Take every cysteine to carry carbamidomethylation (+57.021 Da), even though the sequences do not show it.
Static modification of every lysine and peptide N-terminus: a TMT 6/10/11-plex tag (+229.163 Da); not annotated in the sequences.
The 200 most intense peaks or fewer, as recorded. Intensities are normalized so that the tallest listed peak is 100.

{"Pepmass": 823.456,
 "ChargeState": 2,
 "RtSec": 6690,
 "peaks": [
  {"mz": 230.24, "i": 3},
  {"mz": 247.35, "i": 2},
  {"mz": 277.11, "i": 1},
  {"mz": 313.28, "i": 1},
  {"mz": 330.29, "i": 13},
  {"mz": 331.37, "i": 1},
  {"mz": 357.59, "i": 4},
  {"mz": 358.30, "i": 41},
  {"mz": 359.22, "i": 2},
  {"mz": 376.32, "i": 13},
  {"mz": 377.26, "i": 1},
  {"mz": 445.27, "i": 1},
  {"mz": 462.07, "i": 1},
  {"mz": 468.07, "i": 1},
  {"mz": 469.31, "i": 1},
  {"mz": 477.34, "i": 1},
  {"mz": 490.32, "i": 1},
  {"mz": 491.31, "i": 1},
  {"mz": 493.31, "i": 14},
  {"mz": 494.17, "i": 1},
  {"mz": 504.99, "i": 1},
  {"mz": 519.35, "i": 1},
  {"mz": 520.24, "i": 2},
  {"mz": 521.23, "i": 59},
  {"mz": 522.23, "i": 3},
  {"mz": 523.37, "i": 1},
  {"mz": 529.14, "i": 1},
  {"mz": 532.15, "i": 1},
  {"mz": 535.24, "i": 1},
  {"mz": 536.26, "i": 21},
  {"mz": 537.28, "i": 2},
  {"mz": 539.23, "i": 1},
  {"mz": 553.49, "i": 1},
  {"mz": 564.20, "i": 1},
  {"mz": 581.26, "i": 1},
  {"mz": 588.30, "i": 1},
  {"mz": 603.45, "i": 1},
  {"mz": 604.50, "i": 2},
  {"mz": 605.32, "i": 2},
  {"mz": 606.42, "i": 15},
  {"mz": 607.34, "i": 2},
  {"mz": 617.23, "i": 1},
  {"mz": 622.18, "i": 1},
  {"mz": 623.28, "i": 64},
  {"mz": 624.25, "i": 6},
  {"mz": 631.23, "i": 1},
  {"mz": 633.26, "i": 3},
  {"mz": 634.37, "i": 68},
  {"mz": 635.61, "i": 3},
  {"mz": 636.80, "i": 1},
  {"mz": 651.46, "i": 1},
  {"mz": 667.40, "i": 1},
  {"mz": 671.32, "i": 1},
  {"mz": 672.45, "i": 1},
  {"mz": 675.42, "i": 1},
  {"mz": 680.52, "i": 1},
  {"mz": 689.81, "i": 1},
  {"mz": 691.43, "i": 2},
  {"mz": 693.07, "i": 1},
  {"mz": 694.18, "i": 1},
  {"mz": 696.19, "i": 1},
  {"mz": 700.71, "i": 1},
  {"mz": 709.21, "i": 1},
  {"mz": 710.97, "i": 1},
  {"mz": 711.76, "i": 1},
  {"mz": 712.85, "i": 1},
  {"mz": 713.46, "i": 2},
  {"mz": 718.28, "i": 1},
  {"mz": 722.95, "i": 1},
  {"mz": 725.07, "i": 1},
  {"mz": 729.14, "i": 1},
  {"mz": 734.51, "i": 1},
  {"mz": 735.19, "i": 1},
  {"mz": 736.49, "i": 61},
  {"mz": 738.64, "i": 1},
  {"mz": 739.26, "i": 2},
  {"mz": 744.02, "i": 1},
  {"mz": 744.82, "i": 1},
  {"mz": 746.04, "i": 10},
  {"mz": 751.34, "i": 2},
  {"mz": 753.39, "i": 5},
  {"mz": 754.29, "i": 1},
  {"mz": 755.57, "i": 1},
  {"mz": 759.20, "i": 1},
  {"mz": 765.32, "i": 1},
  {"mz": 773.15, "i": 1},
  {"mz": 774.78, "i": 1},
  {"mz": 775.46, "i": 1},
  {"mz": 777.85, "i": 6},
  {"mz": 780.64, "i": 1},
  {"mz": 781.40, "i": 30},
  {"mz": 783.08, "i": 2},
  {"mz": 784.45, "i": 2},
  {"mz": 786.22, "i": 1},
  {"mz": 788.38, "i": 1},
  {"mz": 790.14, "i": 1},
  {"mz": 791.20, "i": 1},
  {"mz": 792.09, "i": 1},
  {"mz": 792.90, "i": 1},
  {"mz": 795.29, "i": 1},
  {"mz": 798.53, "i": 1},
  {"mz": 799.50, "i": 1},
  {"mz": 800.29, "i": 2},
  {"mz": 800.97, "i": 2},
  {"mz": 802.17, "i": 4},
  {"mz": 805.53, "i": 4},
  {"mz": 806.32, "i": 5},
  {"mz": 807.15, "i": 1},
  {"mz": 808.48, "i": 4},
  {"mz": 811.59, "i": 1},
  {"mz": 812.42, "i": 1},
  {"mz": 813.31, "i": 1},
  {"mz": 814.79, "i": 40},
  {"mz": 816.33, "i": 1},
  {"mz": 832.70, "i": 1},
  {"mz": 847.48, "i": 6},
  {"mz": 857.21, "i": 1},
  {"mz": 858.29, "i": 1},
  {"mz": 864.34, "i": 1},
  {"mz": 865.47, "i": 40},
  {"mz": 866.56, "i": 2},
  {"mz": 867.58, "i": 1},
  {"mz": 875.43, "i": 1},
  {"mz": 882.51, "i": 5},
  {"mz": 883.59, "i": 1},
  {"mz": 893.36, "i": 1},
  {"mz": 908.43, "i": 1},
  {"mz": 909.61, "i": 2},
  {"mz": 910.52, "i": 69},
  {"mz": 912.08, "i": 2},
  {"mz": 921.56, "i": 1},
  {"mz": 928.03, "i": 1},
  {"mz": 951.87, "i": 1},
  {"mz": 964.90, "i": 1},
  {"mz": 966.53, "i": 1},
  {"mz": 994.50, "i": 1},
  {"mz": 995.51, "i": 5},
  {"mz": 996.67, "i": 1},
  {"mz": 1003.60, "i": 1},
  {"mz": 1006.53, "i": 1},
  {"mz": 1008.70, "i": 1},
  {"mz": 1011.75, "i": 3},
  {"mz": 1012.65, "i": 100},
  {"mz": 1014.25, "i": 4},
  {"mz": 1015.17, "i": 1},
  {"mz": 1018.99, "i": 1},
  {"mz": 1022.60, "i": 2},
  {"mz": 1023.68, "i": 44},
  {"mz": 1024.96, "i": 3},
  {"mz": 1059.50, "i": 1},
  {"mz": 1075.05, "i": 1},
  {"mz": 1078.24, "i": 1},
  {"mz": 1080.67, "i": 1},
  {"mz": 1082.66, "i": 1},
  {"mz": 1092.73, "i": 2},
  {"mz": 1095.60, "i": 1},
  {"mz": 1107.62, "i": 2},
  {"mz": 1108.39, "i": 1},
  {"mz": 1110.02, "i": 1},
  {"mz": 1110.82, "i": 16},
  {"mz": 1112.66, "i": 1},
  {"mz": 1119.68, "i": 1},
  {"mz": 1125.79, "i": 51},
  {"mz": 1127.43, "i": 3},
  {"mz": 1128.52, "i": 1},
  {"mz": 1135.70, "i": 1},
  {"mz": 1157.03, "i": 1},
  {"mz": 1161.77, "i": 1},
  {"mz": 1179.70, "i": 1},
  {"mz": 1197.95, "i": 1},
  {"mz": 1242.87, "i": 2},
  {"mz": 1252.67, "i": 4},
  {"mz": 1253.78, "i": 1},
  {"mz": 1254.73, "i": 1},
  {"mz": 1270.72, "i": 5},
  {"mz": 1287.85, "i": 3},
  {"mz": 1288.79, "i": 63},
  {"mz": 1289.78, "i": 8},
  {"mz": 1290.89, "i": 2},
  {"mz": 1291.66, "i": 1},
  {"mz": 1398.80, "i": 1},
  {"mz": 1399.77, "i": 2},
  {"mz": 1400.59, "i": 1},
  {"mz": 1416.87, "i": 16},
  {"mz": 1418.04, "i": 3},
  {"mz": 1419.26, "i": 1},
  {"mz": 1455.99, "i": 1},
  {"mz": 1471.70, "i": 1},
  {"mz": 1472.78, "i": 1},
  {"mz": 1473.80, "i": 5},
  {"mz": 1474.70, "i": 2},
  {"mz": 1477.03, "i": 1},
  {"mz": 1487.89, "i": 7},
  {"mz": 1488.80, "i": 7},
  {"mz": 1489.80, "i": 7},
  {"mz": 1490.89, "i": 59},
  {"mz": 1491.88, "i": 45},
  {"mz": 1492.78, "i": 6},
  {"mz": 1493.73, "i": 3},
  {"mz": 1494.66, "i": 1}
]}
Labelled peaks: a1 (330.29) | b1 (358.30) | y1 (376.32) | y1 M+1 (377.26) | a2 (493.31) | b2 (521.23) | b2 M+1 (522.23) | y2 (536.26) | y2 M+1 (537.28) | y3-18 (605.32) | a3 (606.42) | y3 (623.28) | y3 M+1 (624.25) | b3 (634.37) | y4 (736.49) | b4 (781.40) | precursor-18^2 (814.79) | y5-18 (847.48) | y5 (865.47) | y5 M+1 (866.56) | a5 (882.51) | b5 (910.52) | y6 (1012.65) | b6 (1023.68) | b7-18 (1092.73) | b7 (1110.82) | y7 (1125.79) | b8-18 (1252.67) | b8-18 M+1 (1253.78) | y8 (1288.79) | y8 M+1 (1289.78)
Top candidate: QYIFEISCK
Chance of being right: 99%
PTMs: only the fixed ones; Calculated monoisotopic mass: 1644.8951 Da; Intensity explained: 70%; Bonds covered: 8 of 8; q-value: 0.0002; Species: Paratrimastix pyriformis; Residues the ladder does not order: none

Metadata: The sample is from Paratrimastix pyriformis. Sample details: material: cells; tmt channels: differential centrifugation subcellular fractions (LOPIT). Digested with trypsin. Spectra from Orbitrap Fusion, fragmentation method CID. Fragment m/z values are accurate only to about 0.5.